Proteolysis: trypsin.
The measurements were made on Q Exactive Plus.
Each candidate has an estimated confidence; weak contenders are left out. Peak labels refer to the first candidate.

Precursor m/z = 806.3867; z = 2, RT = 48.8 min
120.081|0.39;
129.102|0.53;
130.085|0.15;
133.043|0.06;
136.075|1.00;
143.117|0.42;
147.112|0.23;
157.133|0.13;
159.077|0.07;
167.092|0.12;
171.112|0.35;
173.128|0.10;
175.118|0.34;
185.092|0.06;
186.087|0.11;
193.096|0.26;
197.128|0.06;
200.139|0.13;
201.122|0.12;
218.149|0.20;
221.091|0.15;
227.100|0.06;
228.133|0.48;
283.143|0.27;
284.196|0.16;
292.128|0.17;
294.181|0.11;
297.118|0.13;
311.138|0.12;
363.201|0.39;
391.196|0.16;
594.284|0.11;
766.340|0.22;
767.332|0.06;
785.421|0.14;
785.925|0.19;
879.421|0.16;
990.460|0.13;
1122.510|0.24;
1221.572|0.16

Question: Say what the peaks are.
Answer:
m/z 147.112: y1
m/z 218.149: y2
m/z 594.284: y5
m/z 766.340: y6
m/z 879.421: y7
m/z 1122.510: y9
m/z 1221.572: y10
m/z 171.112: b2
m/z 228.133: b3
m/z 391.196: b4
m/z 129.102: y1-H2O
m/z 130.085: y1-NH3
m/z 201.122: y2-NH3
m/z 990.460: y8-NH3
m/z 143.117: a2
m/z 200.139: a3
m/z 363.201: a4
m/z 193.096: internal-GY-CO
m/z 221.091: internal-GY
m/z 292.128: internal-AGY
m/z 120.081: Imm-F
m/z 136.075: Imm-Y

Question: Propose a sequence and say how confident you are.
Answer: VAGYVDQLD(cam)NFDAK, 0.85